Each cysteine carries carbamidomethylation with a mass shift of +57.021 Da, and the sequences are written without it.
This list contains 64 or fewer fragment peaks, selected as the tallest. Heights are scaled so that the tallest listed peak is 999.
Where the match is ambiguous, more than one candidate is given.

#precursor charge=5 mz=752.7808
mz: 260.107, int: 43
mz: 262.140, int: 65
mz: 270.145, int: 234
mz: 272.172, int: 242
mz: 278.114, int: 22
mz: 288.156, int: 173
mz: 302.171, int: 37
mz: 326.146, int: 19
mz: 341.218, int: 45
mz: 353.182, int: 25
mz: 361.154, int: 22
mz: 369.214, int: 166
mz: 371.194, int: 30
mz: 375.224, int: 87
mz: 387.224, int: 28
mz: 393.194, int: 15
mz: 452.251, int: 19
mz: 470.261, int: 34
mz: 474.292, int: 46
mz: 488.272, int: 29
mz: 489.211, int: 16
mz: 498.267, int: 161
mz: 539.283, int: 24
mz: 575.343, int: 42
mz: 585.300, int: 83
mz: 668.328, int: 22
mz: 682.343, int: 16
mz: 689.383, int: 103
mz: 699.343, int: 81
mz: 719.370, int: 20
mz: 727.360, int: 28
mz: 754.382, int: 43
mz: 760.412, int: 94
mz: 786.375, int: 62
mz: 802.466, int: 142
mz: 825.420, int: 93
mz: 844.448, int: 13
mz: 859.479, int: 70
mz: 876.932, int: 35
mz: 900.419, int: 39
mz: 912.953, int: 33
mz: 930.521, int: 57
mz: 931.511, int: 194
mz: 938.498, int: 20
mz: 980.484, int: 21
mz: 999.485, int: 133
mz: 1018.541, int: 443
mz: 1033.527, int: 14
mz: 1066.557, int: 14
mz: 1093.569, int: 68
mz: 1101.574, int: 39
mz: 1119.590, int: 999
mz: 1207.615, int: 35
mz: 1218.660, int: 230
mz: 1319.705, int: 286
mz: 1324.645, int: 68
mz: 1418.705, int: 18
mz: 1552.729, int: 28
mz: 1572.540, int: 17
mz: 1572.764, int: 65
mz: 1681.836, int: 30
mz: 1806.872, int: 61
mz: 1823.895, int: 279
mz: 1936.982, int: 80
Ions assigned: 272.172 -> y2; 361.154 -> int(QTM); 489.211 -> int(QTMQ); 498.267 -> y4; 539.283 -> int(PIDVN); 585.300 -> y5; 699.343 -> y6; 760.412 -> b6; 786.375 -> y7; 859.479 -> b7; 876.932 -> y16²⁺; 900.419 -> y8; 930.521 -> b8; 999.485 -> y9; 1093.569 -> b9; 1207.615 -> b10; 1324.645 -> y12; 1418.705 -> b12-H2O; 1681.836 -> y15; 1806.872 -> b15-NH3; 1823.895 -> b15; 1936.982 -> b16
ID: KRDFNVVAYNQTMQQIAASNRPIDVNSNSPEPR
Posterior probability: 99%
Competing matches: none close
PTMs: none
Monoisotopic mass: 3758.8547 Da
Precursor error: +3.4 ppm
Matched intensity: 30%
Bonds covered: 17 of 32
Further peaks fit a co-eluting peptide: SVTVTSELNTVIDK/2 at m/z 753.41, with 262.140 -> y2; 288.156 -> b3; 375.224 -> y3; 387.224 -> b4; 474.292 -> y4; 488.272 -> b5; 575.343 -> y5; 689.383 -> y6; 802.466 -> y7; 931.511 -> y8; 1018.541 -> y9; 1119.590 -> y10; 1218.660 -> y11; 1319.705 -> y12

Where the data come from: Sample source (organism): Schistosoma mansoni. The sample: material: esophageal fragment; time: adult, 45 days after mouse infection. Proteins were subjected to digestion with trypsin.